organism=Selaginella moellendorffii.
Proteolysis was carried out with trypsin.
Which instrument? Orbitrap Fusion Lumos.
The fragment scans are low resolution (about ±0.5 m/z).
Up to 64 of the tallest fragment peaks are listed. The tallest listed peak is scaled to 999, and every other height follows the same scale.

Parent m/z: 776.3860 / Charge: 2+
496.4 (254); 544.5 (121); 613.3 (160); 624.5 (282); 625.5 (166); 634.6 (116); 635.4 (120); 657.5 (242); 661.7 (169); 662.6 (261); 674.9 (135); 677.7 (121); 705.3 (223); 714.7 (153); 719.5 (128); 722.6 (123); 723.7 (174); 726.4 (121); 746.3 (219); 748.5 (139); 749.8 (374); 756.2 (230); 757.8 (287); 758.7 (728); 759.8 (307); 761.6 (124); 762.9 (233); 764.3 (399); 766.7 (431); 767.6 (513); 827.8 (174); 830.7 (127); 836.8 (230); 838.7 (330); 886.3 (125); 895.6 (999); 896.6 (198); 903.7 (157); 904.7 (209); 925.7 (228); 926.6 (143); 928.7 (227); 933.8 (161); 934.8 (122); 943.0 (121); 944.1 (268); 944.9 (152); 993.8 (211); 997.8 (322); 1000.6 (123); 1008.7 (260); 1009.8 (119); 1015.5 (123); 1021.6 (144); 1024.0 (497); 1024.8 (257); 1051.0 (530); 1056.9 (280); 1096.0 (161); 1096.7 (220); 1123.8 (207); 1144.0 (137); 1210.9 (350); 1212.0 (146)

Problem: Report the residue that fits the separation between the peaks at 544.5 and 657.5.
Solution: Gap: 113.0 | Match: leucine or isoleucine (L/I) | Residue mass: 113.1

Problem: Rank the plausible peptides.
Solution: DILSDIGDVQSSFR
Confidence: very strong, 99%

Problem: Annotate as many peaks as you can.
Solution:
- 496.4: y4
- 544.5: b5
- 624.5: y5
- 657.5: b6
- 662.6: y12^2
- 723.7: y6
- 767.6: prec-H2O^2
- 838.7: y7
- 895.6: y8
- 896.6: y8 13C
- 928.7: b9
- 1008.7: y9
- 1009.8: y9 13C
- 1123.8: y10
- 1210.9: y11
- 1212.0: y11 13C

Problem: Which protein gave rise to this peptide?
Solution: Transcription elongation factor SPT5 (SELMODRAFT_96727, D8RM04), residues 728 to 741 (shared; other genes: 1).